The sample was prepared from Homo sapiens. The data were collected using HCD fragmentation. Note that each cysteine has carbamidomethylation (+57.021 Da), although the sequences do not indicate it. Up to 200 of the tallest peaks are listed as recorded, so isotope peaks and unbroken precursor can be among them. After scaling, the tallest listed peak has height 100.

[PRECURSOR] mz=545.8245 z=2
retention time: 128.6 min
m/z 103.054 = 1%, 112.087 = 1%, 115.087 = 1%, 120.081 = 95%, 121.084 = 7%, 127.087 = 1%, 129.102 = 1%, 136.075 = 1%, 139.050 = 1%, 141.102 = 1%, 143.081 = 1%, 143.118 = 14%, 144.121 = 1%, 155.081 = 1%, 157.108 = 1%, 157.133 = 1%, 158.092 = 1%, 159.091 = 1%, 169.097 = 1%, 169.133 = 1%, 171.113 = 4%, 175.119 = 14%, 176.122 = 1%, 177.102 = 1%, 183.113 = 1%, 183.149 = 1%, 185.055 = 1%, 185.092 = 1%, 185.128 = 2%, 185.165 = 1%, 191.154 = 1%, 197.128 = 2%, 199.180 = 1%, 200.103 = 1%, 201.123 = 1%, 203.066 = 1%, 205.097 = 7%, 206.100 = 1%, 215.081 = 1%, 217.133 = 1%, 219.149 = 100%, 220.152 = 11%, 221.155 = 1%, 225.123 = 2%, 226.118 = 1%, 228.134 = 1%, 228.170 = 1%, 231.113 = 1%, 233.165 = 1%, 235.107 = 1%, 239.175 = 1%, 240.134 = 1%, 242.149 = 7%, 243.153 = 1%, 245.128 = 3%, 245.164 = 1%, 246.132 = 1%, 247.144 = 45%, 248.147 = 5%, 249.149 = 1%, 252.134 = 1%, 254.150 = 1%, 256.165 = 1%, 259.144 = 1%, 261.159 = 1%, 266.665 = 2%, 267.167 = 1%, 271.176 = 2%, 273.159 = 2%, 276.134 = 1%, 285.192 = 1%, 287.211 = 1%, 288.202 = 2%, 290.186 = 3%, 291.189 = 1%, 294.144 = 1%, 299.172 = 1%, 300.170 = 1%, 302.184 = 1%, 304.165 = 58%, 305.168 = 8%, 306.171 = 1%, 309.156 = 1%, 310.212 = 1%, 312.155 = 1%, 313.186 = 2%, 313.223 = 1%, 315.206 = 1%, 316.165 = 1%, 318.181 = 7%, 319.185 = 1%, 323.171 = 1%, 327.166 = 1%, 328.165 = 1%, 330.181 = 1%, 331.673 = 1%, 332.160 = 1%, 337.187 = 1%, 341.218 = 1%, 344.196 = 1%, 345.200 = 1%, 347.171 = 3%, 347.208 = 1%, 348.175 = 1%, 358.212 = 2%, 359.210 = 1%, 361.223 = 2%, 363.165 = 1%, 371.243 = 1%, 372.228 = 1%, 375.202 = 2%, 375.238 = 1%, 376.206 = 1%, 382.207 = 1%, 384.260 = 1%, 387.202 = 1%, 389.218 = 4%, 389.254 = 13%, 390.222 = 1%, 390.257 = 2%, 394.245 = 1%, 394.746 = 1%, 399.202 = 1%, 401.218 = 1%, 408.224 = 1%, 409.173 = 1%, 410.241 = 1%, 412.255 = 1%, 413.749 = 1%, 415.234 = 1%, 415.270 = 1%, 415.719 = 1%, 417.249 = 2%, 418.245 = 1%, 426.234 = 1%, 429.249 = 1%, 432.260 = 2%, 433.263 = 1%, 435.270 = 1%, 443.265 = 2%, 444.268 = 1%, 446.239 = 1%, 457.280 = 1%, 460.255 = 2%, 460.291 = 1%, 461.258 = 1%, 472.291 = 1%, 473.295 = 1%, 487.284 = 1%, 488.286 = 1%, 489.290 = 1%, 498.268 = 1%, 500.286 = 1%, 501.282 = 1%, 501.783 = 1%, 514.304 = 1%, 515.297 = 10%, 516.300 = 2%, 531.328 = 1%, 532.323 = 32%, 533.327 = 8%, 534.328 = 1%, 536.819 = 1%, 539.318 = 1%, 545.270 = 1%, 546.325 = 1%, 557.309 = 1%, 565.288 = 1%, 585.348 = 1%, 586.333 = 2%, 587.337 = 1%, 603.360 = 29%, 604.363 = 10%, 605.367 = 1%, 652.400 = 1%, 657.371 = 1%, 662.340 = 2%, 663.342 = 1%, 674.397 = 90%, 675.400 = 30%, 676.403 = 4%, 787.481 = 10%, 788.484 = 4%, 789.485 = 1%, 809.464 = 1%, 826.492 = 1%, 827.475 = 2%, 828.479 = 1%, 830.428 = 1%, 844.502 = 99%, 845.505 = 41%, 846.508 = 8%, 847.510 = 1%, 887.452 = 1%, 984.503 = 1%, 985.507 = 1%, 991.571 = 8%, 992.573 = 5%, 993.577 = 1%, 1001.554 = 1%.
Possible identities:
1. VFGIAAPFLR (99%)
Modifications: none
Theoretical neutral mass: 1089.6335 Da
Share of listed intensity explained: 91%
Bond coverage: 9 of 9
From protein: Myosin-3 (MYH3, P11055)
Location: 9-18
Organism: Homo sapiens
Peak assignments:
m/z 112.087: imm R-NH3
m/z 115.087: internal AA-CO
m/z 120.081: imm F
m/z 121.084: imm F iso1
m/z 141.102: internal AP-CO
m/z 143.081: internal AA
m/z 143.118: internal GI-CO
m/z 144.121: internal GI-CO iso1
m/z 157.108: y1-H2O
m/z 157.133: internal IA-CO
m/z 158.092: y1-NH3
m/z 169.097: internal AP
m/z 171.113: internal GI
m/z 175.119: y1
m/z 176.122: y1 iso1
m/z 177.102: internal FG-CO
m/z 185.128: internal IA
m/z 205.097: internal FG
m/z 206.100: internal FG iso1
m/z 217.133: internal PF-CO
m/z 219.149: a2
m/z 220.152: a2 iso1
m/z 221.155: a2 iso2
m/z 233.165: internal FL-CO
m/z 240.134: internal AAP
m/z 242.149: internal GIA
m/z 243.153: internal GIA iso1
m/z 245.128: internal PF
m/z 246.132: internal PF iso1
m/z 247.144: b2
m/z 248.147: b2 iso1
m/z 249.149: b2 iso2
m/z 256.165: internal IAA
m/z 261.159: internal FL
m/z 271.176: y2-NH3
m/z 288.202: y2
m/z 302.184: y5^2
m/z 304.165: b3
m/z 305.168: b3 iso1
m/z 306.171: b3 iso2
m/z 313.186: internal GIAA
m/z 316.165: internal APF
m/z 318.181: internal FGI
m/z 319.185: internal FGI iso1
m/z 358.212: internal PFL
m/z 387.202: internal AAPF
m/z 389.218: internal FGIA
m/z 389.254: a4
m/z 390.222: internal FGIA iso1
m/z 390.257: a4 iso1
m/z 394.245: y7^2
m/z 394.746: y7^2 iso1
m/z 417.249: b4
m/z 418.245: y3-NH3
m/z 429.249: internal APFL
m/z 435.270: y3
m/z 460.291: a5
m/z 488.286: b5
m/z 489.290: b5 iso1
m/z 515.297: y4-NH3
m/z 516.300: y4-NH3 iso1
m/z 532.323: y4
m/z 533.327: y4 iso1
m/z 534.328: y4 iso2
m/z 536.819: precursor-H2O^2
m/z 586.333: y5-NH3
m/z 587.337: y5-NH3 iso1
m/z 603.360: y5
m/z 604.363: y5 iso1
m/z 605.367: y5 iso2
m/z 657.371: y6-NH3
m/z 674.397: y6
m/z 675.400: y6 iso1
m/z 676.403: y6 iso2
m/z 787.481: y7
m/z 788.484: y7 iso1
m/z 789.485: y7 iso2
m/z 827.475: y8-NH3
m/z 828.479: y8-NH3 iso1
m/z 844.502: y8
m/z 845.505: y8 iso1
m/z 846.508: y8 iso2
m/z 847.510: y8 iso3
m/z 991.571: y9
m/z 992.573: y9 iso1
m/z 993.577: y9 iso2